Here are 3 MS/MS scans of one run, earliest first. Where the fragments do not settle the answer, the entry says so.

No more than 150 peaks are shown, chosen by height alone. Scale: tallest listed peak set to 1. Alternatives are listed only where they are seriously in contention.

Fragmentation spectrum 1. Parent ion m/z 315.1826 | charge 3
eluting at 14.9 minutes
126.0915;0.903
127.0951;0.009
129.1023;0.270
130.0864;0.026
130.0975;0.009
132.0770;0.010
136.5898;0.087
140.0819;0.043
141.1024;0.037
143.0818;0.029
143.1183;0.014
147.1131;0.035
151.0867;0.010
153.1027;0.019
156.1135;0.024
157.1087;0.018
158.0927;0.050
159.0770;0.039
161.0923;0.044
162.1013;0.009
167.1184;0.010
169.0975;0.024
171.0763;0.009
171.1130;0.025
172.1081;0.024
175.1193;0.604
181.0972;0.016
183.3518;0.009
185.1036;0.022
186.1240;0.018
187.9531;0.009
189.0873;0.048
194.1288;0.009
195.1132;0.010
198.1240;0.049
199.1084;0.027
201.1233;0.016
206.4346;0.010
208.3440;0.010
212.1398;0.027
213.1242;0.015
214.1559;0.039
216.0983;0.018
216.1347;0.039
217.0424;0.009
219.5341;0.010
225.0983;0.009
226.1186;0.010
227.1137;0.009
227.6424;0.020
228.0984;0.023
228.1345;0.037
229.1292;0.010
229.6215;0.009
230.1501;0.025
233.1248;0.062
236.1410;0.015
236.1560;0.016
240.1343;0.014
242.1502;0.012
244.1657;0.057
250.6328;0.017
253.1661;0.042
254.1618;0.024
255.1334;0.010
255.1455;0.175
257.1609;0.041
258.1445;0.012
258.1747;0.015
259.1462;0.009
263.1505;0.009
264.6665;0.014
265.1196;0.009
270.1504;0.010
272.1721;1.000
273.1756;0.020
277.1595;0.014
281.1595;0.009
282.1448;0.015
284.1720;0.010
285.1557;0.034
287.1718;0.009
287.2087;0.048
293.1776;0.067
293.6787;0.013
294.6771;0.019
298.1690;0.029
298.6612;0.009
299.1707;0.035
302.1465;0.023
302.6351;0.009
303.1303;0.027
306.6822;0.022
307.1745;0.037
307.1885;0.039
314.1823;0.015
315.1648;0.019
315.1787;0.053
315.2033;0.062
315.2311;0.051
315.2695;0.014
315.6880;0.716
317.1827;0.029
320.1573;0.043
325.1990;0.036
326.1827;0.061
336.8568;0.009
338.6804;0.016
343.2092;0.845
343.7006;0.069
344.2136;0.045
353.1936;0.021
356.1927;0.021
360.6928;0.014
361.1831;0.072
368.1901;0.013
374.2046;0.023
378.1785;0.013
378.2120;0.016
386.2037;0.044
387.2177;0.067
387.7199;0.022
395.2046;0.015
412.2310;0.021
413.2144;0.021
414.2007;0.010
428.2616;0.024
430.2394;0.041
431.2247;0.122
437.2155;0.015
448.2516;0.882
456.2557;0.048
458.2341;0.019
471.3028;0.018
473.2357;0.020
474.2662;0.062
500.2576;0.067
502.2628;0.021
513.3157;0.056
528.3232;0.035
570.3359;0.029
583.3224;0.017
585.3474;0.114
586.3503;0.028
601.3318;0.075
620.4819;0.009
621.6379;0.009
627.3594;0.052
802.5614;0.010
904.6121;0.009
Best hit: KSTGGK(+42.01)APR
Probability: 95%
Matched intensity: 54%; Bond coverage: 7 of 8
Peaks accounted for:
m/z 272.1721: y2
m/z 126.0915: K(ac)-NH3 immonium
m/z 343.2092: y3
m/z 175.1193: y1
m/z 255.1455: y2-NH3
m/z 431.2247: b5
m/z 136.5898: y2^2
m/z 601.3318: b6
m/z 326.1827: y3-NH3
m/z 513.3157: y4
m/z 627.3594: y6
m/z 158.0927: y1-NH3
m/z 198.1240: b2-H2O
m/z 189.0873: int ST
m/z 344.2136: y3 13C
m/z 161.0923: int ST-CO
m/z 386.2037: int TGGK(+42.01)
m/z 257.1609: y4^2
m/z 159.0770: int TG
m/z 216.1347: b2
m/z 214.1559: int K(+42.01)A-CO
m/z 228.1345: int GK(+42.01)
m/z 141.1024: int AP-CO
m/z 325.1990: y3-H2O
m/z 299.1707: b3-H2O
m/z 285.1557: int GGK(+42.01)
m/z 317.1827: b3
m/z 570.3359: y5
m/z 303.1303: int STGG
m/z 199.1084: b2-NH3
m/z 254.1618: y2-H2O
m/z 172.1081: y3^2
m/z 169.0975: int AP
m/z 374.2046: b4
m/z 356.1927: b4-H2O
m/z 413.2144: b5-H2O
m/z 273.1756: y2 13C
m/z 216.0983: int TGG
m/z 157.1087: y1-H2O
m/z 583.3224: b6-H2O
m/z 143.1183: K(ac) immonium
m/z 277.1595: y5-NH3^2
m/z 242.1502: int K(+42.01)A
m/z 414.2007: b5-NH3
m/z 127.0951: K(ac)-NH3 immonium 13C
m/z 171.0763: int ST-H2O

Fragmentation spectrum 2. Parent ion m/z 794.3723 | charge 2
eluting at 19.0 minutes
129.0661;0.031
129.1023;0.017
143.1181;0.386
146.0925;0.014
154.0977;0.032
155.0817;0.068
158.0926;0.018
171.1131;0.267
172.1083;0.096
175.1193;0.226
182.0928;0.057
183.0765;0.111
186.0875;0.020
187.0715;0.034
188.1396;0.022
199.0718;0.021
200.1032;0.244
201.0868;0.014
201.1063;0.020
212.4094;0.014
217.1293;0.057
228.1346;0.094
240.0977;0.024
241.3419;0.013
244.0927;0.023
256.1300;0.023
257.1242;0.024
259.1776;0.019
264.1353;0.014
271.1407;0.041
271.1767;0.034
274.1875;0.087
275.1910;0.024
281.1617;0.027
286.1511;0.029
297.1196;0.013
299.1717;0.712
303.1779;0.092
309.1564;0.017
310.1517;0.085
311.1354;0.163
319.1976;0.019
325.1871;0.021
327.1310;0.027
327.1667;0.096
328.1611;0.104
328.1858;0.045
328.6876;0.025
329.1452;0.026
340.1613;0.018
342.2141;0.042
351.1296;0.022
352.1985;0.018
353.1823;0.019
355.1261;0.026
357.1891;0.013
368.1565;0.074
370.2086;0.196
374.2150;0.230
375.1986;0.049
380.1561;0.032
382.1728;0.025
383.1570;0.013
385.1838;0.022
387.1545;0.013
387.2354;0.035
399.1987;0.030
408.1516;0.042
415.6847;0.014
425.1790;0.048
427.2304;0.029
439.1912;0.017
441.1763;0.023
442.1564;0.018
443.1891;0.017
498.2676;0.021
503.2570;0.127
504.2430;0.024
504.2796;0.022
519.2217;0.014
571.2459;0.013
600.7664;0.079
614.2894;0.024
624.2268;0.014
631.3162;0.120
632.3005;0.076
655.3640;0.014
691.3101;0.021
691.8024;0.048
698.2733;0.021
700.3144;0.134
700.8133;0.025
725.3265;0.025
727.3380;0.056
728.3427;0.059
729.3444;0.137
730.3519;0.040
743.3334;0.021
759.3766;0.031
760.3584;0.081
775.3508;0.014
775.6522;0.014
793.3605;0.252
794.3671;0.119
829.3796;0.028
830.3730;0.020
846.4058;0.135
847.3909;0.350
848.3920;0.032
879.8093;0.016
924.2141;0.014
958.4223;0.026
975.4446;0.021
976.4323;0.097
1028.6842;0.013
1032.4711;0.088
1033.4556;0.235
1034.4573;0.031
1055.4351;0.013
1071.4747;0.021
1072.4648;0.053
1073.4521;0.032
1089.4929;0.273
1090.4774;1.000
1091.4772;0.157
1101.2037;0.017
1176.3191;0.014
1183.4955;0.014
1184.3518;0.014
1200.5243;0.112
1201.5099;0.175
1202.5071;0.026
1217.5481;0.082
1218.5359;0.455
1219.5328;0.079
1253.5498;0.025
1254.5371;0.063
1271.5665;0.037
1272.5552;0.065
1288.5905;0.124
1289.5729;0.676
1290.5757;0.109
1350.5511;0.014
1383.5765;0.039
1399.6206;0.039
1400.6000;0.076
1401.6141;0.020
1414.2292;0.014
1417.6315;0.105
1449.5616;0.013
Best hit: AVQAQGGESQ(+0.98)QEAQR
Probability: 50%
Close rivals: AVQAQGGESQQ(+0.98)EAQR (confidence 50%)
Positional isomers that this scan does not fully resolve.
Source protein: Nuclear mitotic apparatus protein 1 (NUMA1, Q14980); Taxon: Homo sapiens
Peaks accounted for (best match):
m/z 1090.4774: y10
m/z 299.1717: b3
m/z 1289.5729: y12
m/z 1218.5359: y11
m/z 143.1181: a2
m/z 847.3909: y7
m/z 171.1131: b2
m/z 200.1032: int QA
m/z 1033.4556: y9
m/z 374.2150: y3
m/z 175.1193: y1
m/z 370.2086: b4
m/z 1201.5099: y11-NH3
m/z 311.1354: int QEA-H2O
m/z 1091.4772: y10 13C
m/z 700.3144: y13-H2O^2
m/z 503.2570: y4
m/z 631.3162: y5
m/z 794.3671: prec^2
m/z 1200.5243: y11-H2O
m/z 183.0765: int EA-H2O
m/z 1290.5757: y12 13C
m/z 1417.6315: y13
m/z 328.1611: int QAQ
m/z 976.4323: y8
m/z 172.1083: int QA-CO
m/z 228.1346: int VQ
m/z 303.1779: y2
m/z 760.3584: y6
m/z 1219.5328: y11 13C
m/z 600.7664: y11-H2O^2
m/z 1400.6000: y13-NH3
m/z 1272.5552: y12-NH3
m/z 1072.4648: y10-H2O
m/z 342.2141: a4
m/z 1399.6206: y13-H2O
m/z 1271.5665: y12-H2O
m/z 187.0715: int GE
m/z 271.1767: a3
m/z 1073.4521: y10-NH3
m/z 848.3920: y7 13C
m/z 1034.4573: y9 13C
m/z 286.1511: y2-NH3
m/z 427.2304: int VQAQ
m/z 829.3796: y7-H2O
m/z 281.1617: b3-H2O
m/z 329.1452: int QEA
m/z 1202.5071: y11-NH3 13C
m/z 958.4223: y8-H2O
m/z 700.8133: y13-H2O^2 13C
m/z 614.2894: y5-NH3
m/z 257.1242: int AQG
m/z 244.0927: int GGE
m/z 385.1838: int QAQG
m/z 498.2676: b5
m/z 743.3334: y6-NH3
m/z 1401.6141: y13-NH3 13C
m/z 186.0875: int QG
m/z 201.1063: int QA 13C
m/z 353.1823: b4-NH3
m/z 158.0926: y1-NH3
m/z 352.1985: b4-H2O
m/z 415.6847: y7-NH3^2
m/z 201.0868: int EA
m/z 387.1545: int Q(+0.98)QE
m/z 357.1891: y3-NH3

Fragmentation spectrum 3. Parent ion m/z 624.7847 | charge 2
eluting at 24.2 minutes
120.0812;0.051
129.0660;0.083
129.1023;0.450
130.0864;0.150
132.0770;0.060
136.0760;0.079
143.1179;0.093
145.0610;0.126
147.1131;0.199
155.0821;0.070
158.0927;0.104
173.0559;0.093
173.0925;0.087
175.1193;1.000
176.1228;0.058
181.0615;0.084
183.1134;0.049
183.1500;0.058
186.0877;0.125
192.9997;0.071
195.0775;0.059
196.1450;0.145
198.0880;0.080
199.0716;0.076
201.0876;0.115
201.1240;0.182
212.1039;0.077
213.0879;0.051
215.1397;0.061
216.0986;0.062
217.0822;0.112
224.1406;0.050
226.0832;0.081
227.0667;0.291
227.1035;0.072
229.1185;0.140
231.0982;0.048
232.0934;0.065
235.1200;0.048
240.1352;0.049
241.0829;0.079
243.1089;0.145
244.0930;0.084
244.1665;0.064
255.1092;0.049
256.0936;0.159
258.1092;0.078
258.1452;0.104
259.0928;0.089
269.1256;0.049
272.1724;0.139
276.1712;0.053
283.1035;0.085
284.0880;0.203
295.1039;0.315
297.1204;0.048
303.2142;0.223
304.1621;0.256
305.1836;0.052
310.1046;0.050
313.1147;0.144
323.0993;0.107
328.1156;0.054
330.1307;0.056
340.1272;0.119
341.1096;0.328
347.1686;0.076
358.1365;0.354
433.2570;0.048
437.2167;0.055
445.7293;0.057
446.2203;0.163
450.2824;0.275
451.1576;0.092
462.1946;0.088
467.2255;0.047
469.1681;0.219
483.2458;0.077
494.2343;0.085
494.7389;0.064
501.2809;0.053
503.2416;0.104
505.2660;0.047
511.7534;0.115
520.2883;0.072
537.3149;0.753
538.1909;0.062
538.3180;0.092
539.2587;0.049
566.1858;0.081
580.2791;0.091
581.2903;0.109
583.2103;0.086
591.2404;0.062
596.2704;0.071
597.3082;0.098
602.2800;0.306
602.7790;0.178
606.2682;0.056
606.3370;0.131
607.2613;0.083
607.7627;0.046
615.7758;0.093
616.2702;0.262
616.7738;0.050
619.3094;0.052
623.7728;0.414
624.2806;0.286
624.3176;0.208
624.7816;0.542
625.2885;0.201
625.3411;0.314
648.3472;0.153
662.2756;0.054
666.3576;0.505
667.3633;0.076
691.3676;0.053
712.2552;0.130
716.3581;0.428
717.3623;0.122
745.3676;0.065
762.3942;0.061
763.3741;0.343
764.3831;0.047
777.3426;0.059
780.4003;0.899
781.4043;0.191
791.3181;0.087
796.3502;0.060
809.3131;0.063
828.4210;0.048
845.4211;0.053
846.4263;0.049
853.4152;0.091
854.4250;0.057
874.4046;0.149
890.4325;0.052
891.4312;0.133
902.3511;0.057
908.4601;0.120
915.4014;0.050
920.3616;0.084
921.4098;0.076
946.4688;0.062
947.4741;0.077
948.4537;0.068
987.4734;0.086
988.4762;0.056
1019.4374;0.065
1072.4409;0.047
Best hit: (-17.03)-QDGGQNESFKR
Probability: 99%
Matched intensity: 51%; Bond coverage: 9 of 10; Source protein: Probable ATP-dependent RNA helicase DDX46 (DDX46, Q7L014); Taxon: Homo sapiens
Peaks accounted for:
m/z 175.1193: y1
m/z 780.4003: y6
m/z 537.3149: y4
m/z 624.7816: prec^2
m/z 666.3576: y5
m/z 358.1365: int DGGQ
m/z 763.3741: y6-NH3
m/z 341.1096: b4
m/z 227.0667: b2
m/z 450.2824: y3
m/z 616.2702: prec-NH3^2
m/z 303.2142: y2
m/z 469.1681: b5
m/z 284.0880: b3
m/z 625.2885: prec^2 13C
m/z 781.4043: y6 13C
m/z 446.2203: y7-NH3^2
m/z 256.0936: a3
m/z 648.3472: y5-H2O
m/z 243.1089: int QN
m/z 313.1147: a4
m/z 891.4312: y7-NH3
m/z 712.2552: b7
m/z 145.0610: int DG-CO
m/z 186.0877: int GQ
m/z 908.4601: y7
m/z 511.7534: y9^2
m/z 217.0822: int ES
m/z 323.0993: b4-H2O
m/z 503.2416: y9-NH3^2
m/z 158.0927: y1-NH3
m/z 615.7758: prec-H2O^2
m/z 173.0559: int DG
m/z 538.3180: y4 13C
m/z 451.1576: b5-H2O
m/z 583.2103: b6
m/z 244.0930: int NE
m/z 566.1858: b6-NH3
m/z 226.0832: int NE-H2O
m/z 947.4741: y8-H2O
m/z 483.2458: y8^2
m/z 199.0716: a2
m/z 667.3633: y5 13C
m/z 520.2883: y4-NH3
m/z 948.4537: y8-NH3
m/z 216.0986: int NE-CO
m/z 762.3942: y6-H2O
m/z 176.1228: y1 13C
m/z 445.7293: y7-H2O^2
m/z 276.1712: int FK
m/z 120.0812: F immonium
m/z 616.7738: prec-NH3^2 13C
m/z 433.2570: y3-NH3
m/z 764.3831: y6-NH3 13C

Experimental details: Origin (species): Homo sapiens. Sample conditions: clinical group: histologically normal; time: fetal; material: heart; extract: basic reversed-phase peptide fractionation; method: basic reversed-phase fractionation, LTQ Orbitrap Elite; fraction: 16. The peptides result from digestion with trypsin. These are HCD spectra.